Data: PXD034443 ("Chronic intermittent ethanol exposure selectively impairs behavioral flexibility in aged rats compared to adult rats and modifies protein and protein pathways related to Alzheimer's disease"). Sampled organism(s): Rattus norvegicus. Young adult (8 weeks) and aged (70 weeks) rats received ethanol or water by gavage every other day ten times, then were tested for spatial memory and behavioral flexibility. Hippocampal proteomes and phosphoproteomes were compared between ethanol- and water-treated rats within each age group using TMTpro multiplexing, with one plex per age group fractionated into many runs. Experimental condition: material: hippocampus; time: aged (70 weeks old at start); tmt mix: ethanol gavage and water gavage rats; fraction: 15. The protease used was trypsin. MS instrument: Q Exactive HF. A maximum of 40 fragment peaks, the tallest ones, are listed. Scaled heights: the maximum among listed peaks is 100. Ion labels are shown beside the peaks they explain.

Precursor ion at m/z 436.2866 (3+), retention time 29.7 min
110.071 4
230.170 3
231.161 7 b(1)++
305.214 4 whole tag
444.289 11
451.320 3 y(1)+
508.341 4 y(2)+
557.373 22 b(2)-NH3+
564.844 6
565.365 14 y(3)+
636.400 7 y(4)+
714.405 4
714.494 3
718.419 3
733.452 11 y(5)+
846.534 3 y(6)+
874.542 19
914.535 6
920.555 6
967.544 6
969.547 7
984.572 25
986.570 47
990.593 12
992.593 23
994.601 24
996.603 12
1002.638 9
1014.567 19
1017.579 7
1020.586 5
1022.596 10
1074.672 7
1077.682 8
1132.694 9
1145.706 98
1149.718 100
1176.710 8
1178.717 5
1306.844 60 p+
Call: [TMTpro]-RLPAGGK[TMTpro] (prob. 0.90)
Modified residues: a TMTpro tag on the N-terminus and a TMTpro tag on K7; Elemental formula: C46[13C]14H105N13[15N]4O14; Calculated monoisotopic mass: 1305.8378 Da; Neutral mass: 1305.838 Da; Order not fixed by the main ion series: none